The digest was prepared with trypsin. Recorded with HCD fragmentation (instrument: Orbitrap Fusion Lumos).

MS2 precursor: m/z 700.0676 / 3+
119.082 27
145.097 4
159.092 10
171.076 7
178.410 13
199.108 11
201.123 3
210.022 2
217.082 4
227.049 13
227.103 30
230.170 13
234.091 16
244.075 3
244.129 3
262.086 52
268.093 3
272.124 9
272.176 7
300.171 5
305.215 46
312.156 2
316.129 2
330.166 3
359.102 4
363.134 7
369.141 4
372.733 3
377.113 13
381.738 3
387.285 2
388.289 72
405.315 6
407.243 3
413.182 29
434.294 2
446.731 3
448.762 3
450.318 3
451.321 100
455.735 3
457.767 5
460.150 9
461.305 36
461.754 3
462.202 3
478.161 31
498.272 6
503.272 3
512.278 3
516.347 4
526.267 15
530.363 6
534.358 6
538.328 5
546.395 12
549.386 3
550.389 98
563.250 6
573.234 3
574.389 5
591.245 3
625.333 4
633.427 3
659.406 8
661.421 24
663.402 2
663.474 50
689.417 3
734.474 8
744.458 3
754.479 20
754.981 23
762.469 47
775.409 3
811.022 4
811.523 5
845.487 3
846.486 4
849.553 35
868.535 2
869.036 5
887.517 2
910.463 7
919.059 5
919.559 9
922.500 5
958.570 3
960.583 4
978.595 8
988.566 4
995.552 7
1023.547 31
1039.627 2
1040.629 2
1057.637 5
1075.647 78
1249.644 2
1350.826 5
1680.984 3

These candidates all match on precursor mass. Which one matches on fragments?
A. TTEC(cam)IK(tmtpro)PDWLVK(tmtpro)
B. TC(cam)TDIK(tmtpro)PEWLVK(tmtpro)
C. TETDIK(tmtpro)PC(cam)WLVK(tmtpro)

Answer: B, TC(cam)TDIK(tmtpro)PEWLVK(tmtpro). Matched b and y ions stand at 6 for A, 18 for B and 6 for C.

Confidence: secure
Explained peaks: imm W = 159.09, int. PE-CO = 199.11, int. TD = 217.08, int. PE = 227.10, a2 = 234.09, b2-H2O = 244.08, b2 = 262.09, int. WL-CO = 272.18, int. WL = 300.17, tag ion = 305.22, int. TDI-H2O = 312.16, int. EW = 316.13, int. TDI = 330.17, int. C(cam)TD-H2O = 359.10, b3 = 363.13, int. C(cam)TD = 377.11, int. PEW = 413.18, y1-NH3 = 434.29, y1 = 451.32, b4-H2O = 460.15, b4 = 478.16, b6-H2O²⁺ = 503.27, b6²⁺ = 512.28, int. PEWL = 526.27, int. K(tmtpro)P = 530.36, y6²⁺ = 538.33, int. IK(tmtpro) = 546.40, y2 = 550.39, a5 = 563.25, b5-H2O = 573.23, b5 = 591.25, int. PEWLV = 625.33, int. K(tmtpro)PE = 659.41, int. DIK(tmtpro) = 661.42, y3 = 663.47, y7²⁺ = 754.48, y7²⁺ M+1 = 754.98, int. TDIK(tmtpro) = 762.47, y8²⁺ = 811.02, y8²⁺ M+1 = 811.52, int. K(tmtpro)PEW = 845.49, y4 = 849.55, y9²⁺ = 868.54, y10²⁺ = 919.06, y10²⁺ M+1 = 919.56, y5-H2O = 960.58, y5 = 978.60, a6 = 995.55, b6 = 1023.55, y6-H2O = 1057.64, y6 = 1075.65, b8 = 1249.64